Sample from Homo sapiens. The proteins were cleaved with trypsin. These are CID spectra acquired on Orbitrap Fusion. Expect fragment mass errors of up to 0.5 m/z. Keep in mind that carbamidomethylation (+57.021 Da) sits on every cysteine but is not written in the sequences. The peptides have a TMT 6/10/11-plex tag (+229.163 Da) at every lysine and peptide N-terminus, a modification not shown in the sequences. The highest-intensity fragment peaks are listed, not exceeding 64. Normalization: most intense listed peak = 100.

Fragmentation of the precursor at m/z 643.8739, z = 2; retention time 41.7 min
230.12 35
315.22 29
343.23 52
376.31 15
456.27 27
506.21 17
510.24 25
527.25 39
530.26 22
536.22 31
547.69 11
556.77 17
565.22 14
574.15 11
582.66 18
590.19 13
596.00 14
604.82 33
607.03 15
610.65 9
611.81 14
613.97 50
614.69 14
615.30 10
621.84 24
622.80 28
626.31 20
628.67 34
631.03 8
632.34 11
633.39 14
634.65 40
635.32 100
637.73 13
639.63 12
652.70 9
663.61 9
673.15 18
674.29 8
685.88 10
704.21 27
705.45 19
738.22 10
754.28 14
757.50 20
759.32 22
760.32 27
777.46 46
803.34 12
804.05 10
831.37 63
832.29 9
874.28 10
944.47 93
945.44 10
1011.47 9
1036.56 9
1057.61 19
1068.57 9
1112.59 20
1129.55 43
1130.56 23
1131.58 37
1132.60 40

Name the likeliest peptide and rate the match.
LLASYPHTR
Assignment confidence: 99%
Other candidates: none

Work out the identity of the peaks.
635.32 is precursor-H2O++, 944.47 is y8, 831.37 is y7, 343.23 is b1, 777.46 is b5, 527.25 is b3, 315.22 is a1, 456.27 is b2, 760.32 is y6, 510.24 is y4, 1112.59 is b8, 945.44 is y8 iso1, 832.29 is y7 iso1, 1011.47 is b7

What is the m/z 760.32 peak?
The signal at m/z 760.32 corresponds to y6, namely the last 6 residues (SYPHTR), charge 1+.